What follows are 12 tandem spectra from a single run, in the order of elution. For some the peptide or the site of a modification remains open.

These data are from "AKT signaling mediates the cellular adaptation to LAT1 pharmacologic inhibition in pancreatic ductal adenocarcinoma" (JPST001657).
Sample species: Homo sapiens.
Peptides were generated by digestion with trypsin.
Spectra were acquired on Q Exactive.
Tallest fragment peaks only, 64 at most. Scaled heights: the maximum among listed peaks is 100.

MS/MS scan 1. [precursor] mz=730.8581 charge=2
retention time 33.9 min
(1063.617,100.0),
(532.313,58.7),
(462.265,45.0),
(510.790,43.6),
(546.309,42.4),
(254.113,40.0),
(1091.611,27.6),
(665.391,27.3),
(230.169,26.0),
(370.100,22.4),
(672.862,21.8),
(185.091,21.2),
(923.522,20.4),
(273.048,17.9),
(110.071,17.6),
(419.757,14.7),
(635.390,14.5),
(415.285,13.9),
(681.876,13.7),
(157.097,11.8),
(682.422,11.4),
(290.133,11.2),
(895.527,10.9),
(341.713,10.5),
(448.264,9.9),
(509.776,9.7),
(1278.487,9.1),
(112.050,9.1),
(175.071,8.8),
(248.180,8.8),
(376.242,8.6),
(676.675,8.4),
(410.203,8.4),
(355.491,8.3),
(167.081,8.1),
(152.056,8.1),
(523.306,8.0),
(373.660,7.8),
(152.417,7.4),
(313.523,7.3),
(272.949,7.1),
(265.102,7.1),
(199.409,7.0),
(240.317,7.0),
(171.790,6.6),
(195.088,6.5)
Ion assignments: 273.048 -> y2, 370.100 -> y3, 682.422 -> b4, 923.522 -> b7, 462.265 -> b7²⁺, 510.790 -> b8²⁺, 1091.611 -> b9, 546.309 -> b9²⁺, 175.071 -> y2-H3PO4, 665.391 -> b4-NH3, 895.527 -> a7, 1063.617 -> a9, 410.203 -> internal-PQPS, 230.169 -> tag ion
Peptide call: [TMT6plex]-ARPQPSGPAPS[Phospho]S
How sure: highly likely, 85%
Next best: anything else - less likely, 15%
Formula: C56[13C]4H99N17[15N]O22P
Precursor error: -0.5 ppm
Stretches of unproven order: A1-Q4, P5-G7, S11-S12

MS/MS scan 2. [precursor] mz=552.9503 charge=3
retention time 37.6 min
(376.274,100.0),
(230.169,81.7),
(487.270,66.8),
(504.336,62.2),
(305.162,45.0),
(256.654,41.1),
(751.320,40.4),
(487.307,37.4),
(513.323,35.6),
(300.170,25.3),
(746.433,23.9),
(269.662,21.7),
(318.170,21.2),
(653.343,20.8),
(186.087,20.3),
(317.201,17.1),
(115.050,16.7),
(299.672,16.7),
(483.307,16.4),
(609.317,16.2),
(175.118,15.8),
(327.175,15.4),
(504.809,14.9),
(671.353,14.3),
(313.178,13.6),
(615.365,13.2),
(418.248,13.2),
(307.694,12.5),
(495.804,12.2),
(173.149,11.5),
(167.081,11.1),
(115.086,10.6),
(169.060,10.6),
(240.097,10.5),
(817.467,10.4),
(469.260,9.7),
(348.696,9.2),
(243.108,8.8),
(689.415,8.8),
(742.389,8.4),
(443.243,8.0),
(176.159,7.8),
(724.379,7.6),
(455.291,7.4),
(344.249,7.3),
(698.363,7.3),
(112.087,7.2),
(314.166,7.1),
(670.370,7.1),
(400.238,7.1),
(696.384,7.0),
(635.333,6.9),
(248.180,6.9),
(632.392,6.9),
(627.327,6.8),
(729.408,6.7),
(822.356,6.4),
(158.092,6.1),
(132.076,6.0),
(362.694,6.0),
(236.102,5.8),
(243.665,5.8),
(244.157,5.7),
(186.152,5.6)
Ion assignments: 376.274 -> y1, 504.336 -> y2, 632.392 -> y3, 689.415 -> y4, 746.433 -> y5, 817.467 -> y6, 317.201 -> b1, 418.248 -> b2, 487.307 -> y2-NH3, 244.157 -> y2-NH3²⁺, 615.365 -> y3-NH3, 729.408 -> y5-NH3, 400.238 -> b2-H2O, 487.270 -> b3-H3PO4, 671.353 -> b5-H3PO4, 751.320 -> b5-H2O, 742.389 -> b6-H3PO4, 822.356 -> b6-H2O, 186.087 -> internal-AGG, 243.108 -> internal-GGQ, 230.169 -> tag ion
Peptide call: [TMT6plex]-STS[Phospho]PSAAGGQQK[TMT6plex]
How sure: almost certain, 98%
Formula: C60[13C]8H116N17[15N]2O26P
Precursor error: +0.3 ppm
Stretches of unproven order: S3-A6

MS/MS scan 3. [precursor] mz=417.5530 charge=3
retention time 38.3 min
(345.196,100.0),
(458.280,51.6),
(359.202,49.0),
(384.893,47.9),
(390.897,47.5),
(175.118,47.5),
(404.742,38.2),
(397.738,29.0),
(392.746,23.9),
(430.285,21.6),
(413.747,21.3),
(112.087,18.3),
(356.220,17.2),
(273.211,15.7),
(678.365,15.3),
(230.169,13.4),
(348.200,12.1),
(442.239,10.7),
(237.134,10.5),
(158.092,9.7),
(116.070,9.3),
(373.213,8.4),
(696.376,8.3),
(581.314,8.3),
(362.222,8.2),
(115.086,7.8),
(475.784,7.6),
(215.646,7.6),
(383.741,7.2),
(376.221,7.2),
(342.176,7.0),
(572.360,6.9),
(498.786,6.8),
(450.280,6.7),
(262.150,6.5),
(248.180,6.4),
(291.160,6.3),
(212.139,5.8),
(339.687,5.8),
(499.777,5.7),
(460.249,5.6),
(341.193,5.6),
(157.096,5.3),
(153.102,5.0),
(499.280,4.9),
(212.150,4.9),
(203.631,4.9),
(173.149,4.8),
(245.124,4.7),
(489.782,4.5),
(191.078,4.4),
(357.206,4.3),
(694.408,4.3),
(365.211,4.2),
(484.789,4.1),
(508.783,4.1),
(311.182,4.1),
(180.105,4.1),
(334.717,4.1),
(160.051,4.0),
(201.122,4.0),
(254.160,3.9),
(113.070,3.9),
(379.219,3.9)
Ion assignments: 175.118 -> y1, 262.150 -> y2, 359.202 -> y3, 180.105 -> y3²⁺, 345.196 -> b1, 458.280 -> b2, 356.220 -> b4²⁺, 158.092 -> y1-NH3, 245.124 -> y2-NH3, 341.193 -> y3-H2O, 342.176 -> y3-NH3, 442.239 -> y4-H3PO4, 348.200 -> y6-H3PO4²⁺, 404.742 -> y7-H3PO4²⁺, 694.408 -> b4-NH3, 397.738 -> b5-H3PO4²⁺, 489.782 -> b7-H3PO4²⁺, 430.285 -> a2, 384.893 -> precursor-H3PO4³⁺, 254.160 -> internal-PR, 112.087 -> imm. R-NH3, 230.169 -> tag ion
Peptide call: [TMT6plex]-DIPRT[Phospho]PSR
How sure: almost certain, 99%
Formula: C47[13C]4H89N15[15N]O18P
Precursor error: -0.9 ppm
Stretches of unproven order: P3-R4

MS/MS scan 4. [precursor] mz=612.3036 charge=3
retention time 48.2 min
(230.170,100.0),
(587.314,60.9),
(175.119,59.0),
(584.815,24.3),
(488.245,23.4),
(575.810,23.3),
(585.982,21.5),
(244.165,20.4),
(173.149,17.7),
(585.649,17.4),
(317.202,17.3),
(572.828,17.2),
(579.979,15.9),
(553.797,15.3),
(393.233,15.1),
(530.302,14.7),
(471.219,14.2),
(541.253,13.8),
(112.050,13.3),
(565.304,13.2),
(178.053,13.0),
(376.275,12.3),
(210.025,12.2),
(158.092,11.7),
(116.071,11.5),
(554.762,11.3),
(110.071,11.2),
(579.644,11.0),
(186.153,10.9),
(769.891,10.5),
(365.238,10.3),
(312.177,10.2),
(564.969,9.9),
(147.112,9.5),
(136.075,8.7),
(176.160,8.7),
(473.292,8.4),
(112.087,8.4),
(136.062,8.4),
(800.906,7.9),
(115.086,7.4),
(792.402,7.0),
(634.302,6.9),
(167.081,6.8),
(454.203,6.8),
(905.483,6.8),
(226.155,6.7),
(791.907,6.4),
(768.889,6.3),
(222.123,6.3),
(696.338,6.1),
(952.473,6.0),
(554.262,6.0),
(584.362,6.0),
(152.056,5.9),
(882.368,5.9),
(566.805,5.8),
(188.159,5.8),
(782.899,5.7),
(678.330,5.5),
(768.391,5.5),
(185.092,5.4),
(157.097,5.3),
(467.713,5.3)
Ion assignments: 175.119 -> y1, 488.245 -> y4, 587.314 -> y5, 530.302 -> y7²⁺, 393.233 -> b1, 158.092 -> y1-NH3, 471.219 -> y4-NH3, 678.330 -> b4-H3PO4, 575.810 -> b6-H3PO4²⁺, 365.238 -> a1, 579.644 -> precursor-H3PO4³⁺, 112.087 -> imm. R-NH3, 136.075 -> imm. Y, 230.170 -> tag ion, 579.979 -> precursor-H3PO4³⁺ M+1
Peptide call: [TMT6plex]-YTS[Phospho]DK[TMT6plex]DVPSER
How sure: about even, 60%
Next best: [TMT6plex]-YT[Phospho]SDK[TMT6plex]DVPSER - less likely, 35%

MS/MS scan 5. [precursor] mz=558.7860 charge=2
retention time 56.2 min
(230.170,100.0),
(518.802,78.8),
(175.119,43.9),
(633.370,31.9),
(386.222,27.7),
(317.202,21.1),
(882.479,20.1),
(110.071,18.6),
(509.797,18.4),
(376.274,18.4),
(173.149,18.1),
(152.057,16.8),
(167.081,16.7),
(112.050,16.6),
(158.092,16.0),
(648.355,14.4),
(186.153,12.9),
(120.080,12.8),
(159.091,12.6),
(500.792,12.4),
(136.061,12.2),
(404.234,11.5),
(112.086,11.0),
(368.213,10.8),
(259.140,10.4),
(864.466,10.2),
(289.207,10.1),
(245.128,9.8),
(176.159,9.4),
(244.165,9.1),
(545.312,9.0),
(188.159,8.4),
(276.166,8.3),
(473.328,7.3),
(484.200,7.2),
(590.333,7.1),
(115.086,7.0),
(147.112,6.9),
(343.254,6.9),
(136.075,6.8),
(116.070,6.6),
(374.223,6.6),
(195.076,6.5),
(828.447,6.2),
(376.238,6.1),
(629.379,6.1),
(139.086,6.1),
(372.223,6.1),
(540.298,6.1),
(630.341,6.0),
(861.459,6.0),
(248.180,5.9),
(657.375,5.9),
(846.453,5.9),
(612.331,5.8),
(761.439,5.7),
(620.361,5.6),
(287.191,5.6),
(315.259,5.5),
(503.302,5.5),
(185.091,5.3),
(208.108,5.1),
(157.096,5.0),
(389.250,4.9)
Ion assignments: 175.119 -> y1, 276.166 -> y2, 389.250 -> y3, 633.370 -> y5, 317.202 -> b1, 484.200 -> b2, 158.092 -> y1-NH3, 259.140 -> y2-NH3, 372.223 -> y3-NH3, 386.222 -> b2-H3PO4, 630.341 -> b4-H3PO4, 289.207 -> a1, 509.797 -> precursor-H3PO4²⁺, 112.086 -> imm. R-NH3, 120.080 -> imm. F, 230.170 -> tag ion
Peptide call: [TMT6plex]-SS[Phospho]PFLTR
How sure: almost certain, 98%
Formula: C44[13C]4H79N11[15N]O16P
Precursor error: -0.4 ppm
Stretches of unproven order: P3-F4

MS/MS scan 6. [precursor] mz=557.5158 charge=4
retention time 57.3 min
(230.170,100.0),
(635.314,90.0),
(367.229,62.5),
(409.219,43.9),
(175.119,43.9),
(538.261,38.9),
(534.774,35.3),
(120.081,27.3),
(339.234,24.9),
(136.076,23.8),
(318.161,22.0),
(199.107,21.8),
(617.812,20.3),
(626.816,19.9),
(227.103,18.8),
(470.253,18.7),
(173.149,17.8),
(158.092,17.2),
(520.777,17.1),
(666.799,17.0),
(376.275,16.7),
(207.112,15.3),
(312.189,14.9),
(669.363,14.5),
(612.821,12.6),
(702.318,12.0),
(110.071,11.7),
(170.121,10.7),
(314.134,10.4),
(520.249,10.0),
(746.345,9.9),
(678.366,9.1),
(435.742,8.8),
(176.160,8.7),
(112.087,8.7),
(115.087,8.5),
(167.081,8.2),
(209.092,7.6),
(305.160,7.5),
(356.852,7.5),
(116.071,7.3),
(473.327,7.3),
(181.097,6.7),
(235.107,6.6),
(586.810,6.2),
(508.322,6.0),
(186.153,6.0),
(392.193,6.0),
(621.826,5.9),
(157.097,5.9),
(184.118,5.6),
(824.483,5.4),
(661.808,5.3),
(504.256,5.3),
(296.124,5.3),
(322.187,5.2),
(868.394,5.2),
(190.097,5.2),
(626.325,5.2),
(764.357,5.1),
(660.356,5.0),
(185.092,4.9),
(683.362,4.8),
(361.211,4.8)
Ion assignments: 175.119 -> y1, 322.187 -> y2, 409.219 -> y3, 538.261 -> y4, 635.314 -> y5, 318.161 -> y5²⁺, 764.357 -> y6, 367.229 -> b1, 184.118 -> b1²⁺, 435.742 -> b5²⁺, 158.092 -> y1-NH3, 305.160 -> y2-NH3, 392.193 -> y3-NH3, 520.249 -> y4-H2O, 746.345 -> y6-H2O, 470.253 -> b6-H3PO4²⁺, 534.774 -> b7-H3PO4²⁺, 626.816 -> b9-H3PO4²⁺, 666.799 -> b9-H2O²⁺, 683.362 -> b10-H3PO4²⁺, 339.234 -> a1, 157.097 -> internal-PS-CO, 167.081 -> internal-PS-H2O, 185.092 -> internal-PS, 199.107 -> internal-EP-CO, 207.112 -> internal-SF-CO, 209.092 -> internal-EP-H2O, 227.103 -> internal-EP, 235.107 -> internal-SF, 296.124 -> internal-EPS-H2O, 314.134 -> internal-EPS, 504.256 -> internal-PSYR, 110.071 -> imm. H, 112.087 -> imm. R-NH3, 120.081 -> imm. F, 136.076 -> imm. Y, 230.170 -> tag ion
Peptide call: [TMT6plex]-HPSYRS[Phospho]EPSLEPESFR
How sure: highly likely, 90%
Next best: [TMT6plex]-HPS[Phospho]YRSEPSLEPESFR - less likely, 5%
Formula: C92[13C]4H145N25[15N]O33P
Precursor error: +1.4 ppm
Stretches of unproven order: P2-R5, S6-L10

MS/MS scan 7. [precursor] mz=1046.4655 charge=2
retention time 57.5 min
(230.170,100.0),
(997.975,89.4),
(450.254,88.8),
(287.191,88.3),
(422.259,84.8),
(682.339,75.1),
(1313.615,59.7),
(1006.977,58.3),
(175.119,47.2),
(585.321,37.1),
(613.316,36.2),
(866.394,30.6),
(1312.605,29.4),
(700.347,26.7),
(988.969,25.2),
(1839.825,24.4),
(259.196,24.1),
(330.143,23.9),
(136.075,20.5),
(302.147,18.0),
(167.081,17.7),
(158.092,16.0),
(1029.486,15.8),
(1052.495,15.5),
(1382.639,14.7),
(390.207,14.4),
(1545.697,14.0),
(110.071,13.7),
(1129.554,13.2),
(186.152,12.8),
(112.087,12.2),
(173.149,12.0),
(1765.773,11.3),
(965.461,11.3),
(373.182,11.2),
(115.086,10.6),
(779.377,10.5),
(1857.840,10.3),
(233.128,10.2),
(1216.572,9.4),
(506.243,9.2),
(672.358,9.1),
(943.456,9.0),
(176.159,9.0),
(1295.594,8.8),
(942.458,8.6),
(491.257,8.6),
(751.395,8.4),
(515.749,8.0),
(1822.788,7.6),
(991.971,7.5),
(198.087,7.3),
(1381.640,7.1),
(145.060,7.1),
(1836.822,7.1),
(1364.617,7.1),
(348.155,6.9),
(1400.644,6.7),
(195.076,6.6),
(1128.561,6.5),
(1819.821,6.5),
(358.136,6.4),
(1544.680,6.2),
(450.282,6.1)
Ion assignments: 175.119 -> y1, 390.207 -> y4, 491.257 -> y5, 866.394 -> y10, 965.461 -> y11, 1052.495 -> y12, 1312.605 -> y14, 287.191 -> b1, 450.254 -> b2, 613.316 -> b3, 158.092 -> y1-NH3, 302.147 -> y3-NH3, 373.182 -> y4-NH3, 1295.594 -> y14-NH3, 1381.640 -> y15-H3PO4, 682.339 -> b4-H3PO4, 942.458 -> b6-H3PO4, 1029.486 -> b7-H3PO4, 1128.561 -> b8-H3PO4, 1819.821 -> b17-H3PO4, 259.196 -> a1, 422.259 -> a2, 585.321 -> a3, 145.060 -> internal-SG, 330.143 -> internal-PYS-H2O, 348.155 -> internal-PYS, 112.087 -> imm. R-NH3, 136.075 -> imm. Y, 230.170 -> tag ion, 943.456 -> b6-H3PO4 M+1
Peptide call: [TMT6plex]-GYYS[Phospho]PYSVSGSGSTAGSR
How sure: almost certain, 99%
Formula: C84[13C]4H132N22[15N]O34P
Precursor error: +0.7 ppm
Stretches of unproven order: P5-Y6, S9-S13, A15-S17

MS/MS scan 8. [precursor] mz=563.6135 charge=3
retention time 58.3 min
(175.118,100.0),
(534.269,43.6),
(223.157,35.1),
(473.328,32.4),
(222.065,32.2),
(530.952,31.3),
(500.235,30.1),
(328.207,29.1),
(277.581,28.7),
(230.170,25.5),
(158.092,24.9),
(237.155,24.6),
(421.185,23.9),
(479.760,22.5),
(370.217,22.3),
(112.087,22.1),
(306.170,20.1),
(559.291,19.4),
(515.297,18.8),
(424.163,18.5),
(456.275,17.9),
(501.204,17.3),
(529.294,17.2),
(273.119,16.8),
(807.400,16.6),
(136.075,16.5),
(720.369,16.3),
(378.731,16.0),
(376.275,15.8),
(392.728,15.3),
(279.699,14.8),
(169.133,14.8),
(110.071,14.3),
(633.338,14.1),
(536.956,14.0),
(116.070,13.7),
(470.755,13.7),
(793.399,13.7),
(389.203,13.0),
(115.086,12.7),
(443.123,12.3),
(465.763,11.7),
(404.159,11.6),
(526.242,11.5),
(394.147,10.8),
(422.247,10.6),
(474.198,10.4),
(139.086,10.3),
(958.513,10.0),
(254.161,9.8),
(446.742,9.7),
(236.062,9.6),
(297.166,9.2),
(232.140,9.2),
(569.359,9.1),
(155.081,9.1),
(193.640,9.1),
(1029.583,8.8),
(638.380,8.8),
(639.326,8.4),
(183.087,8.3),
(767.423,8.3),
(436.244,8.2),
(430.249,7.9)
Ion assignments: 175.118 -> y1, 421.185 -> y3, 534.269 -> y4, 633.338 -> y5, 720.369 -> y6, 807.400 -> y7, 193.640 -> b1²⁺, 237.155 -> b2²⁺, 158.092 -> y1-NH3, 273.119 -> y2-NH3, 404.159 -> y3-NH3, 456.275 -> b2-NH3, 569.359 -> b3-NH3, 328.207 -> b4-H3PO4²⁺, 392.728 -> b5-H3PO4²⁺, 436.244 -> b6-H3PO4²⁺, 958.513 -> b7-H3PO4, 479.760 -> b7-H3PO4²⁺, 529.294 -> b8-H3PO4²⁺, 530.952 -> precursor-H3PO4³⁺, 112.087 -> imm. R-NH3, 230.170 -> tag ion
Peptide call: [TMT6plex]-RSLS[Phospho]ESSVIMDR
How sure: almost certain, 99%
Formula: C63[13C]4H119N19[15N]O26PS
Precursor error: +1.1 ppm
Stretches of unproven order: L3-E5, M10-D11

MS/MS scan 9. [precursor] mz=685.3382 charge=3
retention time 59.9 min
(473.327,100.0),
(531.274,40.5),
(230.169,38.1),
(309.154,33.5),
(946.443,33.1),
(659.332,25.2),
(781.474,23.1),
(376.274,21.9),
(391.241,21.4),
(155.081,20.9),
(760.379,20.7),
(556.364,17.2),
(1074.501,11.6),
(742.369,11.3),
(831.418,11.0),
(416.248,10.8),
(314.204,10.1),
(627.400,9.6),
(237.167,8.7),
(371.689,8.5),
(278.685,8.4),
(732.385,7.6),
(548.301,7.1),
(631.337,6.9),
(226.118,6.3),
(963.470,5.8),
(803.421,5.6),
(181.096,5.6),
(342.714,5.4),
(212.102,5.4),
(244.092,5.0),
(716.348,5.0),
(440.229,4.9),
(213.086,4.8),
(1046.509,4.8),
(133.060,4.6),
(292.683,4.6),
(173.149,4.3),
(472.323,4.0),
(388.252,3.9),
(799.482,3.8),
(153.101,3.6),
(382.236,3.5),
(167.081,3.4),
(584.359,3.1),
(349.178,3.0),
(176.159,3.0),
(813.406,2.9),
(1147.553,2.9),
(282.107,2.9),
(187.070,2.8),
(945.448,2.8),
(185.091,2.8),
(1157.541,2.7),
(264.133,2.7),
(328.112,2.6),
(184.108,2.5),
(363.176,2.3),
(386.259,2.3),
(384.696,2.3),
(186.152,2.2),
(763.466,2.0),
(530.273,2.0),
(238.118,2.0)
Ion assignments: 376.274 -> y1, 473.327 -> y2, 237.167 -> y2²⁺, 440.229 -> y6²⁺, 416.248 -> b1, 531.274 -> b2, 659.332 -> b3, 760.379 -> b4, 831.418 -> b5, 946.443 -> b6, 1074.501 -> b7, 556.364 -> y3-H3PO4, 278.685 -> y3-H3PO4²⁺, 627.400 -> y4-H3PO4, 314.204 -> y4-H3PO4²⁺, 342.714 -> y5-H3PO4²⁺, 781.474 -> y6-H3PO4, 391.241 -> y6-H3PO4²⁺, 963.470 -> y7-NH3, 742.369 -> b4-H2O, 813.406 -> b5-H2O, 1157.541 -> b8-H2O, 388.252 -> a1, 631.337 -> a3, 732.385 -> a4, 803.421 -> a5, 1046.509 -> a7, 155.081 -> internal-PG, 187.070 -> internal-AD, 226.118 -> internal-PGA, 244.092 -> internal-DQ, 230.169 -> tag ion
Peptide call: [TMT6plex]-WDQTADQTPGAT[Phospho]PK[TMT6plex]
How sure: almost certain, 99%
Formula: C81[13C]8H139N20[15N]2O31P
Precursor error: +0.2 ppm
Stretches of unproven order: P9-T12

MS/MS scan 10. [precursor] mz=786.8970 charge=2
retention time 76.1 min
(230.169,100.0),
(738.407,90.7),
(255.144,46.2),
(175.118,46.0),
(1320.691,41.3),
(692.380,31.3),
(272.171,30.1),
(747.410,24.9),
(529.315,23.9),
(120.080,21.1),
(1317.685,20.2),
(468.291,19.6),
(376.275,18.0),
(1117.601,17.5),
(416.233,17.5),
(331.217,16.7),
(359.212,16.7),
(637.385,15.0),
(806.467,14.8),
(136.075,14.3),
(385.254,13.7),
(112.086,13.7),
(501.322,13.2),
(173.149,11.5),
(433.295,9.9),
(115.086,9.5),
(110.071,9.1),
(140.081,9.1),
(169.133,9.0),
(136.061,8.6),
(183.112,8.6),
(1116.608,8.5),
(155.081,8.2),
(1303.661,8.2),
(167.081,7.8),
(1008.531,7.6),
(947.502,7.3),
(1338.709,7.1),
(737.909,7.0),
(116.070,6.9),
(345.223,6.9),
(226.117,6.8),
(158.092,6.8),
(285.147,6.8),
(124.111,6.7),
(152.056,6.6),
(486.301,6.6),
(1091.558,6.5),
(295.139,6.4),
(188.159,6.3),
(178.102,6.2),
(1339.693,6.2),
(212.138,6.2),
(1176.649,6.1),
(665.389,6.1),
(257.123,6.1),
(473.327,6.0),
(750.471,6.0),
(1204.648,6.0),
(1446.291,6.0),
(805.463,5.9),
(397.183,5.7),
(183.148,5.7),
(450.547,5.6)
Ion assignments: 175.118 -> y1, 272.171 -> y2, 385.254 -> y3, 359.212 -> b1, 416.233 -> b2, 529.315 -> b3, 692.380 -> b4, 805.463 -> b5, 158.092 -> y1-NH3, 255.144 -> y2-NH3, 468.291 -> y4-H3PO4, 1116.608 -> y10-H3PO4, 331.217 -> a1, 501.322 -> a3, 737.909 -> precursor-H3PO4²⁺, 112.086 -> imm. R-NH3, 136.075 -> imm. Y, 230.169 -> tag ion
Peptide call: [TMT6plex]-EGLYLSDT[Phospho]LPR
How sure: about even, 50%
Next best: [TMT6plex]-EGLYLS[Phospho]DTLPR - about even, 50%

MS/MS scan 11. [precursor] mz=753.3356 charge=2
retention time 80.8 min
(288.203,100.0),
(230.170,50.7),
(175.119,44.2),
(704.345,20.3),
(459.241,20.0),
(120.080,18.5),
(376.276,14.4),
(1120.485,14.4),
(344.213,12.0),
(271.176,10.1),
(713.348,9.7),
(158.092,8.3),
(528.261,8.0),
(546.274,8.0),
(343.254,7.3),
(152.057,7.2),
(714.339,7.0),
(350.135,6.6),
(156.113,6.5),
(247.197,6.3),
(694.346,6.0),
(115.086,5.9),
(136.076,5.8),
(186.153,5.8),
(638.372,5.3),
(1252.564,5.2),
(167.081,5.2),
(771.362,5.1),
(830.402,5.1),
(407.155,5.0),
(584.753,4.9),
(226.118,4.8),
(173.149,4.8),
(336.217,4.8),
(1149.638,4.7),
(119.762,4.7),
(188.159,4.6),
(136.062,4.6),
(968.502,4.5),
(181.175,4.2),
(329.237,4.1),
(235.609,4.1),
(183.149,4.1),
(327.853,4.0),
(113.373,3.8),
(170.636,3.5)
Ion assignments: 175.119 -> y1, 288.203 -> y2, 694.346 -> y6, 344.213 -> b1, 459.241 -> b2, 158.092 -> y1-NH3, 271.176 -> y2-NH3, 528.261 -> b3-H3PO4, 714.339 -> b4-H3PO4, 771.362 -> b5-H3PO4, 1120.485 -> b8-H3PO4, 704.345 -> precursor-H3PO4²⁺, 350.135 -> internal-SFD, 407.155 -> internal-GSFD, 120.080 -> imm. F, 230.170 -> tag ion
Peptide call: [TMT6plex]-NDS[Phospho]WGSFDLR
How sure: highly likely, 95%
Formula: C60[13C]4H94N16[15N]O23P
Precursor error: +1.1 ppm
Stretches of unproven order: S3-W4, G5-D8

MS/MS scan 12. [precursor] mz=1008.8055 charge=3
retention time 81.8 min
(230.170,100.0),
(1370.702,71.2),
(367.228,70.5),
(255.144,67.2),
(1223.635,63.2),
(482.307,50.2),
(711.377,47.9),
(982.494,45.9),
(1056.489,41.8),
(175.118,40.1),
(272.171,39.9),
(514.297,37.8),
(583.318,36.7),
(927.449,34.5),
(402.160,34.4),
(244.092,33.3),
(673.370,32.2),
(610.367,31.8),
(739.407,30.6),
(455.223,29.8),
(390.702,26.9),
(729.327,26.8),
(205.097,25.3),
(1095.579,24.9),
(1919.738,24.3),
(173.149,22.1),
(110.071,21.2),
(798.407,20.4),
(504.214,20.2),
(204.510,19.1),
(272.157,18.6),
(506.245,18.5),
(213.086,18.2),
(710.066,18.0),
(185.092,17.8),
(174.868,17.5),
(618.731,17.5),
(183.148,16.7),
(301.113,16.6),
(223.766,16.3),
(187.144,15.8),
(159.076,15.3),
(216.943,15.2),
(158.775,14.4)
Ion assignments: 175.118 -> y1, 272.171 -> y2, 482.307 -> y4, 610.367 -> y5, 739.407 -> y6, 982.494 -> y8, 1095.579 -> y9, 1223.635 -> y11, 1370.702 -> y12, 367.228 -> b1, 514.297 -> b2, 255.144 -> y2-NH3, 583.318 -> b3-H2O, 711.377 -> b4-H2O, 798.407 -> b5-H3PO4, 927.449 -> b6-H3PO4, 504.214 -> b6-H2O²⁺, 1056.489 -> b7-H3PO4, 729.327 -> b11-H3PO4²⁺, 159.076 -> internal-TG, 205.097 -> internal-FG, 244.092 -> internal-NE, 301.113 -> internal-GNE, 402.160 -> internal-ETGN, 110.071 -> imm. H, 230.170 -> tag ion
Peptide call: [TMT6plex]-HFSQS[Phospho]EETGNEVFGALNEEQPLPR
How sure: about even, 55%
Next best: [TMT6plex]-HFS[Phospho]QSEETGNEVFGALNEEQPLPR - less likely, 35%; [TMT6plex]-HFSQSEET[Phospho]GNEVFGALNEEQPLPR - less likely, 10%